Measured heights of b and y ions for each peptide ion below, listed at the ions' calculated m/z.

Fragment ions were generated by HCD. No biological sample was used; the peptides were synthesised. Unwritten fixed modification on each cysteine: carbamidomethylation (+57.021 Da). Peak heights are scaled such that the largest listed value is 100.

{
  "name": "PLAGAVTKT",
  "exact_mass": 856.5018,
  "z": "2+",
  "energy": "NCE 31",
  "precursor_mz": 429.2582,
  "mz_array": [120.066, 211.144, 248.160, 282.181, 339.203, 349.208, 410.240, 448.277, 509.308, 576.335, 647.372, 760.456],
  "intensity_array": [11, 100, 53, 37, 17, 42, 52, 12, 23, 24, 81, 33],
  "label": ["y1", "b2", "y2", "b3", "b4", "y3", "b5", "y4", "b6", "y6", "y7", "y8"]
}

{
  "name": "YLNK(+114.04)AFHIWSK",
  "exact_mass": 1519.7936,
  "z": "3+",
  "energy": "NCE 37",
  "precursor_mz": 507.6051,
  "mz_array": [147.113, 234.145, 277.155, 335.687, 409.221, 420.224, 533.308, 565.809, 622.830, 670.367, 817.436, 888.473, 1130.611],
  "intensity_array": [59, 90, 30, 11, 8, 100, 47, 27, 13, 43, 40, 68, 8],
  "label": ["y1", "y2", "b2", "y5^2+", "y6^2+", "y3", "y4", "y8^2+", "y9^2+", "y5", "y6", "y7", "y8"]
}

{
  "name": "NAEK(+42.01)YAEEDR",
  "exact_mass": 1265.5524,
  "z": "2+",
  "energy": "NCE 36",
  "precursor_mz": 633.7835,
  "mz_array": [175.119, 186.087, 290.146, 315.130, 419.188, 476.722, 485.235, 548.231, 619.268, 782.332, 952.437, 1081.480, 1152.517],
  "intensity_array": [32, 25, 21, 16, 18, 2, 4, 22, 68, 100, 47, 33, 2],
  "label": ["y1", "b2", "y2", "b3", "y3", "y7^2+", "b4", "y4", "y5", "y6", "y7", "y8", "y9"]
}

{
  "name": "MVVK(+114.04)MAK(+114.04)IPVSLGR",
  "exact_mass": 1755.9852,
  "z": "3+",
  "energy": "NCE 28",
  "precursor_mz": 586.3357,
  "mz_array": [175.119, 231.116, 232.140, 314.692, 330.185, 345.224, 371.235, 432.257, 492.303, 508.773, 527.822, 531.325, 565.315, 572.322, 593.342, 628.378, 703.363, 714.411, 741.462, 763.945, 813.480, 983.600, 1016.538, 1054.637, 1129.622, 1185.677],
  "intensity_array": [2, 18, 1, 24, 3, 1, 2, 12, 1, 6, 1, 6, 4, 4, 2, 100, 2, 8, 8, 16, 3, 1, 6, 1, 6, 2],
  "label": ["y1", "b2", "y2", "y6^2+", "b3", "y3", "y7^2+", "y4", "y8^2+", "b7^2+", "y9^2+", "y5", "b8^2+", "b4", "y10^2+", "y6", "b5", "y11^2+", "y7", "y12^2+", "y13^2+", "y8", "b7", "y9", "b8", "y10"]
}

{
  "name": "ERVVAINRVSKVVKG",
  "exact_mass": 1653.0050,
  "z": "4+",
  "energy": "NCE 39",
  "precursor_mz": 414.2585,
  "mz_array": [143.579, 193.113, 201.639, 204.134, 242.648, 286.151, 303.203, 385.219, 402.271, 451.277, 469.780, 484.288, 493.809, 550.351, 555.325, 562.830, 585.870, 626.878, 668.409, 782.452],
  "intensity_array": [3, 1, 2, 71, 1, 100, 23, 74, 6, 1, 9, 48, 8, 3, 45, 3, 3, 10, 6, 2],
  "label": ["b2^2+", "b3^2+", "y4^2+", "y2", "b4^2+", "b2", "y3", "b3", "y4", "b12^3+", "b8^2+", "b4", "y9^2+", "y10^2+", "b5", "b10^2+", "y11^2+", "b11^2+", "b6", "b7"]
}

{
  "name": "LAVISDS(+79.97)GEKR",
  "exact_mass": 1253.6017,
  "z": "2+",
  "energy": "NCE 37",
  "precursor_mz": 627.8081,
  "mz_array": [175.119, 185.128, 284.197, 303.214, 429.671, 486.213, 489.278, 535.748, 656.276, 858.335, 971.419],
  "intensity_array": [43, 100, 37, 28, 8, 8, 18, 3, 10, 23, 9],
  "label": ["y1", "b2", "b3", "y2", "y7^2+", "y8^2+", "y4", "y9^2+", "y5", "y7", "y8"]
}

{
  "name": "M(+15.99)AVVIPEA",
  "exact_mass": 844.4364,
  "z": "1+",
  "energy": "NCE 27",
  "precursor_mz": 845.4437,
  "mz_array": [219.080, 316.150, 318.148, 417.217, 429.234, 528.303, 530.301, 627.353, 756.396],
  "intensity_array": [14, 36, 46, 100, 14, 2, 53, 2, 1],
  "label": ["b2", "y3", "b3", "b4", "y4", "y5", "b5", "b6", "b7"]
}

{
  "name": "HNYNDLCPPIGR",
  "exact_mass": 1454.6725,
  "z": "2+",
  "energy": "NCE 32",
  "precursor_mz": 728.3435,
  "mz_array": [175.119, 232.140, 252.109, 345.224, 379.167, 415.172, 442.277, 464.239, 529.215, 539.330, 644.242, 659.814, 699.361, 757.326, 812.445, 917.357, 927.472, 1041.515, 1204.578, 1224.547, 1318.621],
  "intensity_array": [11, 16, 100, 2, 2, 13, 11, 2, 4, 92, 13, 2, 34, 9, 60, 16, 24, 44, 93, 3, 75],
  "label": ["y1", "y2", "b2", "y3", "b6^2+", "b3", "y4", "y8^2+", "b4", "y5", "b5", "y11^2+", "y6", "b6", "y7", "b7", "y8", "y9", "y10", "b10", "y11"]
}

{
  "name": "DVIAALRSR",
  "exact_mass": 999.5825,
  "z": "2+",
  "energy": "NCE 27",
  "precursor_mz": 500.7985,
  "mz_array": [175.119, 215.103, 262.151, 301.690, 328.187, 337.209, 393.751, 399.224, 418.252, 443.285, 531.336, 583.345, 602.373, 673.410, 739.446, 786.494, 826.478],
  "intensity_array": [11, 24, 5, 2, 14, 7, 26, 8, 3, 100, 5, 2, 13, 21, 4, 9, 9],
  "label": ["y1", "b2", "y2", "y5^2+", "b3", "y6^2+", "y7^2+", "b4", "y3", "y8^2+", "y4", "b6", "y5", "y6", "b7", "y7", "b8"]
}

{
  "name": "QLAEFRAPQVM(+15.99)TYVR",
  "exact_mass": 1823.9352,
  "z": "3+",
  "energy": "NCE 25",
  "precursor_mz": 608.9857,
  "mz_array": [175.119, 242.150, 313.187, 392.705, 437.251, 505.260, 538.298, 540.779, 618.830, 685.334, 692.364, 756.885, 784.402, 792.404, 848.946],
  "intensity_array": [3, 17, 3, 7, 3, 17, 17, 3, 17, 21, 59, 34, 21, 100, 10],
  "label": ["y1", "b2", "b3", "y6^2+", "y3", "y8^2+", "y4", "y9^2+", "y10^2+", "y5", "y11^2+", "y12^2+", "y6", "y13^2+", "y14^2+"]
}

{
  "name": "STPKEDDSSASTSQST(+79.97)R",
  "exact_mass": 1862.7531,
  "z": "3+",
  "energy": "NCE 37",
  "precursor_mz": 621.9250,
  "mz_array": [175.119, 189.087, 443.165, 543.277, 571.224, 658.256, 759.303, 773.331, 846.335, 860.363, 917.372, 947.395, 1018.432],
  "intensity_array": [28, 85, 7, 10, 12, 83, 100, 17, 58, 16, 29, 18, 11],
  "label": ["y1", "b2", "y3", "b5", "y4", "y5", "y6", "b7", "y7", "b8", "y8", "b9", "b10"]
}